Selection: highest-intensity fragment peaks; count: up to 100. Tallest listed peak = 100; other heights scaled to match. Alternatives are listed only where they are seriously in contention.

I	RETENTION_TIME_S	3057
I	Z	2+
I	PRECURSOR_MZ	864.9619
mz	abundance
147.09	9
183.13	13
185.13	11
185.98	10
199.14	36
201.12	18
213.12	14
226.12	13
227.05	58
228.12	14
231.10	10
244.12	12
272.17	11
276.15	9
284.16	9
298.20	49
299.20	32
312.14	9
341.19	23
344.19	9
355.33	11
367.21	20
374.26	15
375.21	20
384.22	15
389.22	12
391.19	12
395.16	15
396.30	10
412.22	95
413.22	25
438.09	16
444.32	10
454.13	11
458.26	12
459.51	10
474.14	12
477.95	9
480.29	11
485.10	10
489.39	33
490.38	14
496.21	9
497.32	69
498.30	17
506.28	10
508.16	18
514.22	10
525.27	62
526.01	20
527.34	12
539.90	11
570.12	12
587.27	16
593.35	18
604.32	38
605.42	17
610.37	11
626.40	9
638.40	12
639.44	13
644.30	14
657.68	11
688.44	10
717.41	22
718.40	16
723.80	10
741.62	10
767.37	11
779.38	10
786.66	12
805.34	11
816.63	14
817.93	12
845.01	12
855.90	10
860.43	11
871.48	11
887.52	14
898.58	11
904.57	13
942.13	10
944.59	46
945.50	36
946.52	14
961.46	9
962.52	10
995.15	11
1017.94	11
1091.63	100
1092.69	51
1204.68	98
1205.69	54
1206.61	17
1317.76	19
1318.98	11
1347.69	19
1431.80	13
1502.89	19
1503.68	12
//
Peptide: PEANIIFGAVIDDNLK, probability 0.99
Formula: C78H125N19O25
Precursor error: -0.1 ppm
Matched intensity: 57%
Bonds covered: 12 of 15
Protein: Cell division protein FtsZ (ftsZ, B8I3X7)
Organism: Ruminiclostridium cellulolyticum
Residues whose order the peaks leave open: P1-E2, A9-V10, N14-L15
Fragment ions:
1091.63: y10
1204.68: y11
412.22: b4
497.32: a5
525.27: b5
227.05: b2
1205.69: y11 isotope
1092.69: y10 isotope
298.20: b3
944.59: y9
604.32: y5
199.14: a2
945.50: y9 isotope
489.39: y4
413.22: b4 isotope
717.41: y6
1317.76: y12
1502.89: y14
605.42: y5 isotope
587.27: y5-17
374.26: y3
384.22: a4
395.16: b4-17
887.52: y8
490.38: y4 isotope
816.63: y15^2 or y7
1431.80: y13
638.40: b6
767.37: b7-18
610.37: a6
444.32: y8^2
855.90: precursor-18^2
147.09: y1

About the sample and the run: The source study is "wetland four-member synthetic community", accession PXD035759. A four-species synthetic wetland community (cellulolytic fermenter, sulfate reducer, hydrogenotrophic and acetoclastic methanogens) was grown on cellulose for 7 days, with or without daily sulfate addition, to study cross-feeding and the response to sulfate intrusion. Sample details: organism: Ruminiclostridium cellulolyticum + Desulfovibrio vulgaris + Methanospirillum hungatei + Methanosaeta concilii; strain: H10 + Hildenborough + JF-1 + GP6; material: cells (quad-culture cell pellet); medium: modified VM medium with 10 g/L cellulose. The enzyme used for digestion was trypsin. Precursors were fragmented using HCD; instrument: LTQ Orbitrap Elite. Fragment tolerance: 0.5 m/z.